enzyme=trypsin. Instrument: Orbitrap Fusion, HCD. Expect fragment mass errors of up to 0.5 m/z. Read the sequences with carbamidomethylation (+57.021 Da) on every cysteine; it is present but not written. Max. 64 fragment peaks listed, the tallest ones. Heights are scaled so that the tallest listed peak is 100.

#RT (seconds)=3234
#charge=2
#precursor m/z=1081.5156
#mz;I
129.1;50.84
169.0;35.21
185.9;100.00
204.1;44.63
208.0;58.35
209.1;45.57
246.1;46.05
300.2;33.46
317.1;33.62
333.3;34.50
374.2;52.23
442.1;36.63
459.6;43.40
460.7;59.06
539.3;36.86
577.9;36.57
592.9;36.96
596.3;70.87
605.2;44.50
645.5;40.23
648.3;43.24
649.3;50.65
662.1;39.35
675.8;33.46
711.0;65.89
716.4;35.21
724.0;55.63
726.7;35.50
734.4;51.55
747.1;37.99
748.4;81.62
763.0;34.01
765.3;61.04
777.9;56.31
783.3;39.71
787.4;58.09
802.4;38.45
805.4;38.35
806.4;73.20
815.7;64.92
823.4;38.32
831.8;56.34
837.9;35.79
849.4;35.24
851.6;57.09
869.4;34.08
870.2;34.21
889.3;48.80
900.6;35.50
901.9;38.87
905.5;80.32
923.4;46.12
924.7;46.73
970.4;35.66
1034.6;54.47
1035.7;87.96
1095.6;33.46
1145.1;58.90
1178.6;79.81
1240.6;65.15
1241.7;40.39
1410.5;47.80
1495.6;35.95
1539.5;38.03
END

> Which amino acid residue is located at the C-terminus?
It is threonine (T).

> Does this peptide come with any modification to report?
Modifications to report: none.

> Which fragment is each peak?
246.1 -> b(3)+, 539.3 -> y(5)+, 596.3 -> y(6)+, 734.4 -> b(7)-H2O+, 805.4 -> b(8)-H2O+, 823.4 -> b(8)+, 1178.6 -> b(11)+, 1240.6 -> y(12)+, 1241.7 -> y(12)+ iso1, 1410.5 -> y(14)+, 1495.6 -> b(14)+, 1539.5 -> y(15)+

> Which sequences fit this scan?
SGTLTYEAVKQTTDAGFGQST
Probability: 0.99